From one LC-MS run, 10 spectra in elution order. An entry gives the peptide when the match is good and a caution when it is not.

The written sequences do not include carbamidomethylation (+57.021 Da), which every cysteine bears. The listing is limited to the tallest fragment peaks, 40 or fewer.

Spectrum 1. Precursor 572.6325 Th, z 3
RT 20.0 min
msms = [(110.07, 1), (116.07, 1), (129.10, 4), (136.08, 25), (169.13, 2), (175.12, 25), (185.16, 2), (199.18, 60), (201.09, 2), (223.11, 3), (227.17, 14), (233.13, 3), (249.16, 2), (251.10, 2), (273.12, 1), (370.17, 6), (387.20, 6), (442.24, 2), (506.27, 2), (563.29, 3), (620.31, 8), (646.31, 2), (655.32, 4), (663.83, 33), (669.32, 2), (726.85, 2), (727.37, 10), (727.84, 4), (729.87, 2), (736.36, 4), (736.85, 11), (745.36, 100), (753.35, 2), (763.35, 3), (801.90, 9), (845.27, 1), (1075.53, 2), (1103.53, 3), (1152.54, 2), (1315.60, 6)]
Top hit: LIYSNNQRPSGVPDR 99%
Molecular formula: C73H118N24O24
Observed mass: 1714.876 Da
Marked peaks: 136.08 is immonium Y, 175.12 is y1, 199.18 is a2, 223.11 is YS-CO internal, 227.17 is b2, 251.10 is YS internal, 273.12 is y2-NH3, 370.17 is y3-NH3, 387.20 is y3, 442.24 is y8^2, 506.27 is y9^2, 563.29 is y10^2, 620.31 is y11^2, 655.32 is y12-NH3^2, 663.83 is y12^2, 727.37 is y7, 736.36 is y13-H2O^2, 736.85 is y13-NH3^2, 745.36 is y13^2, 801.90 is y14^2

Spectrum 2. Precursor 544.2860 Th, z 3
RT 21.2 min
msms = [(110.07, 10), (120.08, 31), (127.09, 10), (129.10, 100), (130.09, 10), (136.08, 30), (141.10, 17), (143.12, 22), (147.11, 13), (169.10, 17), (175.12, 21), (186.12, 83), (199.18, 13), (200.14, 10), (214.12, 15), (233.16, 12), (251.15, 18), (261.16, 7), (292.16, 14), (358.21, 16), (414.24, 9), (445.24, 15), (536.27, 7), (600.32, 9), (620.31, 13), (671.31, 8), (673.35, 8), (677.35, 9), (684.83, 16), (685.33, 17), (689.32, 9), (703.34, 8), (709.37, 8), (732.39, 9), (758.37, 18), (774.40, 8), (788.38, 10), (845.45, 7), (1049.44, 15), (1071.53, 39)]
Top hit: NVFAKPEATEVSPNK 99%
Molecular formula: C72H115N19O24
Observed mass: 1629.836 Da
Marked peaks: 120.08 is immonium F, 129.10 is y1-H2O, 130.09 is y1-NH3, 147.11 is y1, 186.12 is a2, 200.14 is AK internal, 214.12 is b2, 261.16 is y2, 358.21 is y3, 445.24 is y4, 536.27 is y10^2, 600.32 is y11^2, 673.35 is y6, 677.35 is b13-NH3^2, 709.37 is y13^2, 774.40 is y7, 845.45 is y8, 1071.53 is y10

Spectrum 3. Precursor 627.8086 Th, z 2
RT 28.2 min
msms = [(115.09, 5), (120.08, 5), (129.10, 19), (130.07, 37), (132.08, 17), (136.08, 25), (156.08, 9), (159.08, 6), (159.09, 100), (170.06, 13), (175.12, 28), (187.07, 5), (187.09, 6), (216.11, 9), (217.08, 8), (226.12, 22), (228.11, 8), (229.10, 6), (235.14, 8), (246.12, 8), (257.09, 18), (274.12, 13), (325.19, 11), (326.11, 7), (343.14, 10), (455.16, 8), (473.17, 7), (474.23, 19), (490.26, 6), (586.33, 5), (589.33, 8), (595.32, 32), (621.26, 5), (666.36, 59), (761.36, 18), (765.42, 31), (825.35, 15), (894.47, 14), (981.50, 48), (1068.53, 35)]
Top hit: WSSEVAGSLYR 99%
Molecular formula: C56H83N15O18
Observed mass: 1253.603 Da
Marked peaks: 136.08 is immonium Y, 159.09 is immonium W, 175.12 is y1, 217.08 is SE internal, 246.12 is a2, 274.12 is b2, 343.14 is b3-H2O, 595.32 is y5, 666.36 is y6, 765.42 is y7, 894.47 is y8, 981.50 is y9, 1068.53 is y10

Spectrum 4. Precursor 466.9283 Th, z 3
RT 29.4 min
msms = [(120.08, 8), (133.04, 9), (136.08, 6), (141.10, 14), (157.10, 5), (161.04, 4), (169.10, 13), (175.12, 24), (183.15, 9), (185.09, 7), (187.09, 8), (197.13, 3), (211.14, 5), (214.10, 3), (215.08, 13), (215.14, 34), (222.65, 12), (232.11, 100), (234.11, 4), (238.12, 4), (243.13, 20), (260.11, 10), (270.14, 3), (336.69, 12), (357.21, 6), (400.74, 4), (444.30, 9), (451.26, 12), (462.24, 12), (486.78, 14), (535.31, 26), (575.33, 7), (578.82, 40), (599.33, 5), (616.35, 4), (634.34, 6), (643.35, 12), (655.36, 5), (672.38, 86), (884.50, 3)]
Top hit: LESPATALGDIRR 99%
Molecular formula: C59H103N19O20
Observed mass: 1397.763 Da
Marked peaks: 175.12 is y1, 215.14 is a2, 222.65 is y3^2, 243.13 is b2, 270.14 is PAT internal, 357.21 is y10^3, 400.74 is y7^2, 444.30 is y3, 451.26 is y8^2, 486.78 is y9^2, 535.31 is y10^2, 578.82 is y11^2, 599.33 is y5-NH3, 616.35 is y5, 634.34 is y12-H2O^2, 643.35 is y12^2, 884.50 is y8-NH3

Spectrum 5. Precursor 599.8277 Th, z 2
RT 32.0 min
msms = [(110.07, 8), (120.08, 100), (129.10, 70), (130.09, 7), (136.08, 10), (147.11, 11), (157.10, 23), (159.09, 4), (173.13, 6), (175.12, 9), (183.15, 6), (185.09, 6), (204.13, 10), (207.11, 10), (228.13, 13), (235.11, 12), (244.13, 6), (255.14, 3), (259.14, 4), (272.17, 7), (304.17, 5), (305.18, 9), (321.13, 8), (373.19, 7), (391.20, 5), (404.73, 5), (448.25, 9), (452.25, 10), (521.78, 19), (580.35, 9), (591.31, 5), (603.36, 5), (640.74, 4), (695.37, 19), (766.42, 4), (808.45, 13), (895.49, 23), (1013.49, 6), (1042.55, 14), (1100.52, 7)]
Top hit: GVFSIDKFTGK 99%
Molecular formula: C56H87N13O16
Observed mass: 1197.641 Da
Marked peaks: 120.08 is immonium F, 129.10 is a2, 130.09 is y1-NH3, 147.11 is y1, 157.10 is b2, 204.13 is y2, 207.11 is FS-CO internal, 235.11 is FS internal, 244.13 is DK internal, 304.17 is b3, 305.18 is y3, 373.19 is b4-H2O, 391.20 is b4, 404.73 is y7^2, 448.25 is y8^2, 452.25 is y4, 521.78 is y9^2, 580.35 is y5, 591.31 is parent-NH3^2, 695.37 is y6, 808.45 is y7, 895.49 is y8, 1042.55 is y9

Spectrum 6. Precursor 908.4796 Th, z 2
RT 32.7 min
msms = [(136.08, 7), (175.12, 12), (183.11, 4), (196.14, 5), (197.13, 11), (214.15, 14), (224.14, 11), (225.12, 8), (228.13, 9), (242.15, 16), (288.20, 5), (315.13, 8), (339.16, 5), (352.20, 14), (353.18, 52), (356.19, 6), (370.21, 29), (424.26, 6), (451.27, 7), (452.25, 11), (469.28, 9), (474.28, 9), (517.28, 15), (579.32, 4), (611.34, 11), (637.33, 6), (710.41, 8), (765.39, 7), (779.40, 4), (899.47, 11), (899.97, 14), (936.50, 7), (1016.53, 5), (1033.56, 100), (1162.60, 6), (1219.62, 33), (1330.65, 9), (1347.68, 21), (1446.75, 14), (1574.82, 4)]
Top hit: QLQVQGEPPEVHWLR 99%
Molecular formula: C82H126N24O23
Observed mass: 1814.945 Da
Marked peaks: 175.12 is y1, 214.15 is a2, 224.14 is b2-H2O, 225.12 is b2-NH3, 228.13 is QV internal, 242.15 is b2, 288.20 is y2, 315.13 is QGE internal, 352.20 is b3-H2O, 353.18 is b3-NH3, 356.19 is QVQ internal, 370.21 is b3, 451.27 is b4-H2O, 452.25 is b4-NH3, 469.28 is b4, 474.28 is y3, 517.28 is y8^2, 579.32 is b5-H2O, 611.34 is y4, 637.33 is b6-NH3, 710.41 is y5, 765.39 is b7-H2O, 779.40 is y13-NH3^2, 899.47 is parent-H2O^2, 899.97 is parent-NH3^2, 936.50 is y7, 1016.53 is y8-NH3, 1033.56 is y8, 1162.60 is y9, 1219.62 is y10, 1330.65 is y11-NH3, 1347.68 is y11, 1446.75 is y12, 1574.82 is y13

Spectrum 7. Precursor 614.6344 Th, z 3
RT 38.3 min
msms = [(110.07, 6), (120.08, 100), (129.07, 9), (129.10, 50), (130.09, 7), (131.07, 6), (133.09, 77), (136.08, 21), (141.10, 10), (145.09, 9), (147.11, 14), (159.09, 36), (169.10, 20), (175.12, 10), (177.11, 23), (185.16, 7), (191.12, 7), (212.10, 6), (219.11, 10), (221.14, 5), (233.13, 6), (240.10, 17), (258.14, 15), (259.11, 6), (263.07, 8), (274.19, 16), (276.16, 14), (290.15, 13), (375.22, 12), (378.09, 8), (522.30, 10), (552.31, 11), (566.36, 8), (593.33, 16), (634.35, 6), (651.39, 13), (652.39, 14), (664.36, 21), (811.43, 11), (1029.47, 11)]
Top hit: EQLKAVMDDFAAFVEK isolated at M+1 90%
Molecular formula: C83H129N19O26S
Observed mass: 1840.881 Da (M+1 peak)
Marked peaks: 120.08 is immonium F, 129.10 is y1-H2O, 130.09 is y1-NH3, 147.11 is y1, 240.10 is b2-H2O, 258.14 is y2-H2O, 276.16 is y2, 290.15 is FAA internal, 375.22 is y3, 522.30 is y4, 552.31 is b5-H2O, 593.33 is y5, 651.39 is b6-H2O, 652.39 is b6-H2O isotope, 664.36 is y6, 811.43 is y7

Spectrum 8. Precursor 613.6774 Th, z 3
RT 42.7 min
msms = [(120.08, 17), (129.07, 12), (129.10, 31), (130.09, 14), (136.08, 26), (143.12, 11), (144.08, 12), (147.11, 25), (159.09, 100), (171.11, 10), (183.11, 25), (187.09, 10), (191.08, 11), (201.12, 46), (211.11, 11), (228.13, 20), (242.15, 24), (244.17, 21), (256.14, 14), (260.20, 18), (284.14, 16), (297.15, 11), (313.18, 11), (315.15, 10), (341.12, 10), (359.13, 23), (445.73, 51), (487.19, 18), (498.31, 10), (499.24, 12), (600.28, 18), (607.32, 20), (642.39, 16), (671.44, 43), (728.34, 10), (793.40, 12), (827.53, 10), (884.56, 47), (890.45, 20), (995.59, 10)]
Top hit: DGWQLQVQGGVAQLVIK 99%
Molecular formula: C83H135N23O24
Observed mass: 1838.010 Da
Marked peaks: 129.10 is y1-H2O, 130.09 is y1-NH3, 143.12 is VA-CO internal, 147.11 is y1, 159.09 is immonium W, 171.11 is VA internal, 228.13 is QV internal, 242.15 is QL internal, 260.20 is y2, 313.18 is AQL internal, 315.15 is WQ internal, 341.12 is b3-H2O, 359.13 is b3, 487.19 is b4, 600.28 is b5, 671.44 is y6, 728.34 is b6, 827.53 is y8, 884.56 is y9, 995.59 is y10-NH3

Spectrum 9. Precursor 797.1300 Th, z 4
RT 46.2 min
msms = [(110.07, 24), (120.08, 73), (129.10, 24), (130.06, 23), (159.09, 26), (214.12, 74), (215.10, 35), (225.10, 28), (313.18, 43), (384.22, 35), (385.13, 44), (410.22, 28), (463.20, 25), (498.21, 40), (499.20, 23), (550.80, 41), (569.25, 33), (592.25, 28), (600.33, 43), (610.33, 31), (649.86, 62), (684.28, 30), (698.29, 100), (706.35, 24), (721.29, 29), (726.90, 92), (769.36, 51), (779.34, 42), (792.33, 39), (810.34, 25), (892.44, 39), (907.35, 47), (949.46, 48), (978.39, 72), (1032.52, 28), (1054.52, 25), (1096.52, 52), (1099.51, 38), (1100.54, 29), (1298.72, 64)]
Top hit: GTELQHLLHAVVPGPWQEDVADAEECAGR isolated at M+1 60%; GTELQHLLHAVVPGPWQ[+0.9840]EDVADAEECAGR 25%
Either deamidation, or the instrument picked a heavier isotope.
Observed mass: 3184.491 Da (M+1 peak)
Marked peaks (top candidate): 110.07 is immonium H, 159.09 is immonium W, 463.20 is y4, 550.80 is b10^2, 592.25 is y5, 600.33 is b11^2, 649.86 is b12^2, 721.29 is y6, 726.90 is b14^2, 792.33 is y7, 907.35 is y8, 978.39 is y9, 1054.52 is b19^2, 1298.72 is b12

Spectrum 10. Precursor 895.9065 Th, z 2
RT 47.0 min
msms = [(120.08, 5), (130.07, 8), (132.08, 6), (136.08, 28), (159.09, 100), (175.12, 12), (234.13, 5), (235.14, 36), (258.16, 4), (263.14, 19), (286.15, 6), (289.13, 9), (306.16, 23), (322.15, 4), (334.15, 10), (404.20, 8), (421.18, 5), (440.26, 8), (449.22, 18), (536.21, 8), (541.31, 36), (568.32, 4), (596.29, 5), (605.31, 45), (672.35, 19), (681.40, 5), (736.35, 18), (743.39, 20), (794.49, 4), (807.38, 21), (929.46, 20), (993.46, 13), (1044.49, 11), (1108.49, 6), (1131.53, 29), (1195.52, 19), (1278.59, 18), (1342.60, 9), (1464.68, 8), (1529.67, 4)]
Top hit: YVWFSDWAMPSVM[+15.9949]R 95%
Molecular formula: C84H115N19O21S2
Observed mass: 1789.798 Da
Marked peaks: 120.08 is immonium F, 136.08 is immonium Y, 159.09 is immonium W, 175.12 is y1, 235.14 is a2, 258.16 is y2-CH4SO, 263.14 is b2, 286.15 is VW internal, 306.16 is WF-CO internal, 322.15 is y2, 334.15 is WF internal, 404.20 is y7^2, 449.22 is b3, 536.21 is WFSD internal, 541.31 is y5-CH4SO, 596.29 is b4, 605.31 is y5, 672.35 is y6-CH4SO, 736.35 is y6, 743.39 is y7-CH4SO, 807.38 is y7, 929.46 is y8-CH4SO, 993.46 is y8, 1044.49 is y9-CH4SO, 1108.49 is y9, 1131.53 is y10-CH4SO, 1195.52 is y10, 1278.59 is y11-CH4SO, 1342.60 is y11, 1464.68 is y12-CH4SO

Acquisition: Organism of origin: Homo sapiens. Recorded for this sample: material: urine; clinical group: healthy; extract: protein fraction (ultrafiltration retentate, digested); fraction: fraction 6; method: LC-MS/MS, Q Exactive. For these spectra the fragmentation method was HCD.